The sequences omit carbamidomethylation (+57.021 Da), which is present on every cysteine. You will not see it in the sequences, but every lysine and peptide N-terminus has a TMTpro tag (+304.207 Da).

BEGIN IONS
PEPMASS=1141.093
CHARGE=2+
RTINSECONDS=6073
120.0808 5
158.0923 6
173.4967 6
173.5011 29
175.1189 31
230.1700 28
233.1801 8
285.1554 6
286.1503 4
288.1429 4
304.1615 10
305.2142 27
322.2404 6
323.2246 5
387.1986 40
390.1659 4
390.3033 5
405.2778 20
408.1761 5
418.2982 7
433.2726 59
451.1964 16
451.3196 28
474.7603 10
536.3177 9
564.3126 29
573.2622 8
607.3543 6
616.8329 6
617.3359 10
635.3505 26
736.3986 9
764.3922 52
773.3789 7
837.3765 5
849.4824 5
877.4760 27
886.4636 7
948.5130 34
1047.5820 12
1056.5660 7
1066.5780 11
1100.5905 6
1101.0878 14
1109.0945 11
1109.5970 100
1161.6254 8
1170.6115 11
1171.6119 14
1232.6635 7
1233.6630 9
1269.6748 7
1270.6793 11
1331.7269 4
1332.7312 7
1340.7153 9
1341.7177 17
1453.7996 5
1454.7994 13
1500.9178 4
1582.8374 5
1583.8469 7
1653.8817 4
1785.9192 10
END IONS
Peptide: QMAEIAVNAVLTVADM[Oxidation]ER (0.99)
Chemical formula: C90[13C]7H166N24[15N]2O32S2; Calculated mass: 2280.1778 Da; Backbone bonds with an ion: 14 of 17; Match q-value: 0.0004; Protein: T-complex protein 1 subunit epsilon (Cct5, Q68FQ0); Location: 184-201; Organism: Rattus norvegicus
Annotated peaks: b1 433.2726, b4 764.3922, y3-CH4SO 387.1986, b6 948.5130, y1 175.1189, b2 564.3126, whole tag 305.2142, b5 877.4760, b3 635.3505, a1 405.2778, y3 451.1964, y11-CH4SO 13C 1171.6119, b7 1047.5820, precursor-CH4SO(2+) 1109.0945, y11-CH4SO 1170.6115, b3-H2O 617.3359, y2 304.1615, y13-CH4SO 1340.7153, b9 13C 1233.6630, a2 536.3177, a4 736.3986, b8 1161.6254, y5-CH4SO 573.2622, y15-CH4SO 13C 1583.8469, y8-CH4SO 886.4636, y10-CH4SO 1056.5660, y12-CH4SO 1269.6748, y7-CH4SO 773.3789, b9 1232.6635, b10 13C 1332.7312, y1-NH3 158.0923, internal AVN 285.1554, a3 607.3543, y14-CH4SO 1453.7996, a5 849.4824, y15-CH4SO 1582.8374, y7 837.3765, b10 1331.7269, y2-H2O 286.1503, y16-CH4SO 1653.8817

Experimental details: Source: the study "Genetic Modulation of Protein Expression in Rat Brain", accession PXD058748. organism=Rattus norvegicus. The digest was prepared with trypsin. These are HCD spectra acquired on Orbitrap Fusion.